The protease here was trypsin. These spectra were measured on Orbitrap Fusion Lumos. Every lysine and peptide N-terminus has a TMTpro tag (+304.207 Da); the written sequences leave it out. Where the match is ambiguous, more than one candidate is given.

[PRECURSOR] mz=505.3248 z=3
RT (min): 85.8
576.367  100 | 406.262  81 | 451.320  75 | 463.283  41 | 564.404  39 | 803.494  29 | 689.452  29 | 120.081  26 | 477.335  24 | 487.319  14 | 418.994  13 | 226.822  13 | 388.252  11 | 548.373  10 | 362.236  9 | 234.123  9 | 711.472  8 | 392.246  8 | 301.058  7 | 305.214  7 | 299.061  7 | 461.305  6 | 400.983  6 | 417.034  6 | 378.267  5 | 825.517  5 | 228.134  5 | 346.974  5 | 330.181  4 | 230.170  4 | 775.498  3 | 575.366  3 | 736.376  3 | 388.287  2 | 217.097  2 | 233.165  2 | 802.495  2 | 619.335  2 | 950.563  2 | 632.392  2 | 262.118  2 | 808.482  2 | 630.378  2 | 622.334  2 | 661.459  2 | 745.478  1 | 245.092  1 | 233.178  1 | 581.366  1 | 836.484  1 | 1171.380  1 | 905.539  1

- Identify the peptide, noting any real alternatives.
  SALINFLK
Conf.: 99%

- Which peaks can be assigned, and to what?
  imm F	120.081
int(IN)	228.134
int(NF-28)	234.123
int(NF)	262.118
cleaved tag	305.214
b1	392.246
y1	451.320
b2	463.283
a3	548.373
y2	564.404
b3	576.367
a4	661.459
b4	689.452
y3	711.472
a5	775.498
b5	803.494
y4-17	808.482
y4	825.517
b6	950.563

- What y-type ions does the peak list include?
  y1, y2, y3 and y4.

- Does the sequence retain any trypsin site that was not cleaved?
  There are none.

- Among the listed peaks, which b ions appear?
  b1, b2, b3, b4, b5 and b6.